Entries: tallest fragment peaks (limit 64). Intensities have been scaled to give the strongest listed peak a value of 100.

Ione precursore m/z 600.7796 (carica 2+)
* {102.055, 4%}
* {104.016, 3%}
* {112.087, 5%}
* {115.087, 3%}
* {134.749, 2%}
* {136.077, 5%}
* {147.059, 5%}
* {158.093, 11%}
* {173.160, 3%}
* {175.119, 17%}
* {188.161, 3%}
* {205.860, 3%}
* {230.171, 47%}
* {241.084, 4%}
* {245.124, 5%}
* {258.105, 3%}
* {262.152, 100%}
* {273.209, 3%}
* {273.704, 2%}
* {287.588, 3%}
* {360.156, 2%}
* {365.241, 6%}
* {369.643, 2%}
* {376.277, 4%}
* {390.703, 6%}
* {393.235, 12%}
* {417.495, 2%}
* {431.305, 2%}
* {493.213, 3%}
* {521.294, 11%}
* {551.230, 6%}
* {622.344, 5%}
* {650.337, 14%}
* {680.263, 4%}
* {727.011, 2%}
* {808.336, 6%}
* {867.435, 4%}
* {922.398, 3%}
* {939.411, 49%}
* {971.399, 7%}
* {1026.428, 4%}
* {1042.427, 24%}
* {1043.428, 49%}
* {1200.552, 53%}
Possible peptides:
1. [TMT6plex]-YQEC[Propionamide]DSR	98%
Chemical formula: C46[13C]4H78N13[15N]O18S
Theoretical neutral mass: 1199.5444 Da
Mass error: +0.2 ppm
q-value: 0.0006
Protein's organism: Mus musculus
Neutral mass: 1199.545 Da
Order taken from the database: C4-D5
Explained peaks:
  102.055 Imm-E
  112.087 Imm-R-NH3
  136.077 Imm-Y
  158.093 y1-NH3
  175.119 y1
  230.171 cleaved tag
  245.124 y2-NH3
  262.152 y2
  360.156 y3-NH3
  365.241 a1
  393.235 b1
  521.294 b2
  551.230 y4
  622.344 a3
  650.337 b3
  680.263 y5
  808.336 y6
  939.411 b5
  1200.552 precursor

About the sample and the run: The sample under study is from Mus musculus. Recorded for this sample: material: brain myelin; mixed conditions: wild type and FA2H knockout at 6, 13 and 17 months. Cleaved with trypsin. Data acquired on LTQ Orbitrap Velos. Charge deconvolution was applied to those fragments whose charge was readable.